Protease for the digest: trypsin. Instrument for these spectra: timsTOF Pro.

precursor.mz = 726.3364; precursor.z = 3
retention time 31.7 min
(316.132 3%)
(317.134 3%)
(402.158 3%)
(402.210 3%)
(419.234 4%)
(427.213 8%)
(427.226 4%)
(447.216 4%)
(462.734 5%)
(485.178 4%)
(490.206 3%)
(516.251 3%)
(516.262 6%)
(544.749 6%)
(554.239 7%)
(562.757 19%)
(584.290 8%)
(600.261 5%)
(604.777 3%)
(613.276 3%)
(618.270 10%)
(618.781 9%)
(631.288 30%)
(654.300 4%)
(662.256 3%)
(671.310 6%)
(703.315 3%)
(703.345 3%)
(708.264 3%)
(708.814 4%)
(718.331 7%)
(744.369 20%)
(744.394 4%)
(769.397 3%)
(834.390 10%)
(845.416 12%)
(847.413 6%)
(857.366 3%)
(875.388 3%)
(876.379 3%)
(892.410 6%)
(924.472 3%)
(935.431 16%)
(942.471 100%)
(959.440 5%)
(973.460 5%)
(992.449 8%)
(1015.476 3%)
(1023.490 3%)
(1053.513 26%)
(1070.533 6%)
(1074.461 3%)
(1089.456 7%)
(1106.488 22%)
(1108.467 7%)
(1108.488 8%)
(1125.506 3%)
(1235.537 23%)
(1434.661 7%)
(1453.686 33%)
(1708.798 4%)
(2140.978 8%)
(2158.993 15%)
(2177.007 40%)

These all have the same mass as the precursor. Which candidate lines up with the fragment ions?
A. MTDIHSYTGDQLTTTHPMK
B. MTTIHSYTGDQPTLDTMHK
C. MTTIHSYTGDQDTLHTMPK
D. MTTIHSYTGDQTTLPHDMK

B = MTTIHSYTGDQPTLDTMHK. b and y ions with a match: 1 for A, 15 for B, 11 for C and 11 for D.

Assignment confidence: near certain, 99%
Identified fragments: b3-H2O 316.132, y8-H2O²⁺ 462.734, int(DTMH) 485.178, y4 516.262, b10²⁺ 554.239, b5 584.290, y5-H2O 613.276, b11²⁺ 618.270, y5 631.288, b6 671.310, b13-NH3²⁺ 708.814, y6 744.369, b7 834.390, y7 845.416, y15-NH3²⁺ 857.366, y8-H2O 924.472, b8 935.431, y8 942.471, b9 992.449, y18²⁺ 1023.490, y9-NH3 1053.513, y9 1070.533, b10-H2O 1089.456, b11 1235.537, prec 2177.007